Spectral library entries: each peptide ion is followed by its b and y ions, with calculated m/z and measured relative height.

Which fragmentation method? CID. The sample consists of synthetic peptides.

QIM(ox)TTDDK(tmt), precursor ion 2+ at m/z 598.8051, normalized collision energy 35
(242.150,31) (b2);
(376.276,354) (y1);
(389.185,62) (b3);
(478.234,302) (y6++);
(490.233,52) (b4);
(491.303,542) (y2);
(534.776,94) (y7++);
(591.281,1000) (b5);
(606.330,604) (y3);
(706.308,31) (b6);
(707.377,292) (y4);
(808.425,427) (y5);
(821.335,62) (b7);
(955.460,156) (y6)

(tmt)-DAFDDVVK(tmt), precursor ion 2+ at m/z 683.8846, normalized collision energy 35
(345.197,330) (b1);
(376.276,440) (y1);
(416.234,180) (b2);
(475.344,240) (y2);
(476.271,50) (y6++);
(511.790,10) (y7++);
(563.303,160) (b3);
(574.413,930) (y3);
(678.330,380) (b4);
(689.440,320) (y4);
(793.357,1000) (b5);
(804.466,150) (y5);
(892.425,240) (b6);
(951.535,190) (y6);
(991.493,270) (b7);
(1022.572,320) (y7)

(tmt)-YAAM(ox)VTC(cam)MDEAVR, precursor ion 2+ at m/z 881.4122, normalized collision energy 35
(345.224,150) (y3);
(393.234,350) (b1);
(464.271,380) (b2);
(474.267,1000) (y4);
(535.308,320) (b3);
(540.744,20) (y9++);
(589.294,60) (y5);
(682.343,180) (b4);
(685.299,10) (y12++);
(720.334,60) (y6);
(781.412,230) (b5);
(882.459,10) (b6);
(981.413,340) (y8);
(1042.490,80) (b7);
(1080.481,250) (y9);
(1173.530,90) (b8);
(1227.517,120) (y10);
(1288.557,570) (b9);
(1298.554,180) (y11);
(1369.591,270) (y12);
(1417.600,150) (b10);
(1488.637,60) (b11);
(1587.705,140) (b12)